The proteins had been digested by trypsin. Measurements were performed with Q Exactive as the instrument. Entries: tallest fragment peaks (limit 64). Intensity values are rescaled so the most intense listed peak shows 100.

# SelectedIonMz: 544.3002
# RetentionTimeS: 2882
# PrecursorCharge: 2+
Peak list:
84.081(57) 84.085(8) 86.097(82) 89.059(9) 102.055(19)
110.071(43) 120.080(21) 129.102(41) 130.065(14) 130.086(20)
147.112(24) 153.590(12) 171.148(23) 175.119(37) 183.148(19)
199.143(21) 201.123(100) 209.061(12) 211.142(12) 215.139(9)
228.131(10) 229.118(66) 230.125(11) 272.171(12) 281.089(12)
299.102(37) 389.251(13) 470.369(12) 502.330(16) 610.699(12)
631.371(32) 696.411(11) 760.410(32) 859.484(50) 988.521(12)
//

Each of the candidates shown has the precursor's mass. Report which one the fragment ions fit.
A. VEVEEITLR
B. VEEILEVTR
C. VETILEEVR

Choose A, VEVEEITLR.

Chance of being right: 0.99
Peak annotations: 86.10 (L/I immonium); 102.06 (E immonium); 175.12 (y1); 201.12 (a2); 215.14 (int IT); 229.12 (b2); 389.25 (y3); 502.33 (y4); 631.37 (y5); 760.41 (y6); 859.48 (y7); 988.52 (y8)